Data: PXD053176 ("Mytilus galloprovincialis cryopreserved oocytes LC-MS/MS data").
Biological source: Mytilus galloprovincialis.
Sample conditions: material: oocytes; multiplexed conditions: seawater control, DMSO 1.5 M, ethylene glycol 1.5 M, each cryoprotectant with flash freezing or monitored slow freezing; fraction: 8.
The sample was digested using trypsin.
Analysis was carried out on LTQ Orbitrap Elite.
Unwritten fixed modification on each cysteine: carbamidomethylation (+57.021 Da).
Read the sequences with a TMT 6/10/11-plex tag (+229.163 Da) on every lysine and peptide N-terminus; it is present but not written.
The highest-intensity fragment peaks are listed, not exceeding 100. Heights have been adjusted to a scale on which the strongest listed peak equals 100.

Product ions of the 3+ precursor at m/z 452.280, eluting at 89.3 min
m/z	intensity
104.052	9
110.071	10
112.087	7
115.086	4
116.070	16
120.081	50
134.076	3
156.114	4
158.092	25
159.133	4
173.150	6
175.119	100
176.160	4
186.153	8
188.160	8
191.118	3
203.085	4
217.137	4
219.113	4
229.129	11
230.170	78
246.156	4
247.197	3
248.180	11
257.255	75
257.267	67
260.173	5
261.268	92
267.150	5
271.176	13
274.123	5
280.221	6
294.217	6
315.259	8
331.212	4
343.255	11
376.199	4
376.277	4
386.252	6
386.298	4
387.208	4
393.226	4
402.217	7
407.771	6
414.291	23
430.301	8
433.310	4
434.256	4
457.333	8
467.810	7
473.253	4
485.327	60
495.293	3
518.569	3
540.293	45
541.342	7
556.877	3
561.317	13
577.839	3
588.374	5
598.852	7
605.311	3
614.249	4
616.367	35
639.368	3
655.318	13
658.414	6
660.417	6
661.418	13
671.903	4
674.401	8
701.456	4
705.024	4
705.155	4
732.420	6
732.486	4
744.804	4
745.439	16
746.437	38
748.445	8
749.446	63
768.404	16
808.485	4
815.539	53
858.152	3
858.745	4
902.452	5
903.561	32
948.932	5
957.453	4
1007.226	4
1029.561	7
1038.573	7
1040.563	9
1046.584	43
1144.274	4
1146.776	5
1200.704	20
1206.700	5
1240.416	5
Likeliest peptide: KIDFFAR
Chance of being right: 99%
Modified residues: only the fixed ones | Elemental formula: C59[13C]8H105N13[15N]2O14 | Calculated monoisotopic mass: 1353.8175 Da | Source protein: Eukaryotic translation initiation factor 3 subunit A (MGAL_10B047468, A0A8B6EYI6) | Position in protein: 690-696 | Organism: Mytilus galloprovincialis | Measured neutral mass: 1353.818 Da
Labelled peaks: 112.087 [imm. R-NH3] | 120.081 [imm. F] | 158.092 [y1-NH3] | 175.119 [y1] | 219.113 [y5 3+] | 229.129 [y2-NH3] | 230.170 [cleaved tag] | 246.156 [y2] | 294.217 [b1 2+] | 376.199 [y3-NH3] | 393.226 [y3] | 540.293 [y4] | 655.318 [y5] | 768.404 [y6] | 815.539 [b3]